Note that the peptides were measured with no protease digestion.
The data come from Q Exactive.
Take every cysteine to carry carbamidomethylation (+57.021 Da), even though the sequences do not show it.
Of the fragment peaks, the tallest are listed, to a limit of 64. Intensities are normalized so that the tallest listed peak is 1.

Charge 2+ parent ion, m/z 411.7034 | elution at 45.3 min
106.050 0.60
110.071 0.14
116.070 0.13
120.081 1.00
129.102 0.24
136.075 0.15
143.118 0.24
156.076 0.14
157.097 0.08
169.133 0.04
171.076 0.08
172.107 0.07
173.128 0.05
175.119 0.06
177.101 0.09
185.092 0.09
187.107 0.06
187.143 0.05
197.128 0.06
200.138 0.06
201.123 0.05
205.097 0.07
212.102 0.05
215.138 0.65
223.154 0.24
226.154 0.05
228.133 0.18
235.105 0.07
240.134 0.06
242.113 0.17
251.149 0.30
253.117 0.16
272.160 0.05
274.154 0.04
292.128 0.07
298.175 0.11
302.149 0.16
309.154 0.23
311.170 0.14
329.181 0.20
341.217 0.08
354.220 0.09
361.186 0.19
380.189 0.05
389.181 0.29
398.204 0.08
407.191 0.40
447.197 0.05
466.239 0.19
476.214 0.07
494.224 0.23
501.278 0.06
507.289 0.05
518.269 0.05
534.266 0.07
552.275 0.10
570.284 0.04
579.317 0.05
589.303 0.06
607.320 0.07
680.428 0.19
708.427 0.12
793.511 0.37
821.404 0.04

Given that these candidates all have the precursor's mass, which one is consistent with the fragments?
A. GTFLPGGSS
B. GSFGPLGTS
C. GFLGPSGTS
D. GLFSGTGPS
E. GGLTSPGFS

E
Matched ions (b and y): 1 for A, 2 for B, 2 for C, 1 for D and 7 for E.

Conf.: 99%
Fragment assignments:
m/z 106.05: y_1
m/z 253.12: y_2
m/z 407.19: y_4
m/z 494.22: y_5
m/z 228.13: b_3
m/z 329.18: b_4
m/z 570.28: b_7
m/z 235.11: y_2-H2O
m/z 292.13: y_3-H2O
m/z 389.18: y_4-H2O
m/z 476.21: y_5-H2O
m/z 311.17: b_4-H2O
m/z 398.20: b_5-H2O
m/z 552.28: b_7-H2O
m/z 200.14: a_3
m/z 242.11: internal SPG
m/z 272.16: internal GLT
m/z 302.15: internal PGF
m/z 120.08: Imm-F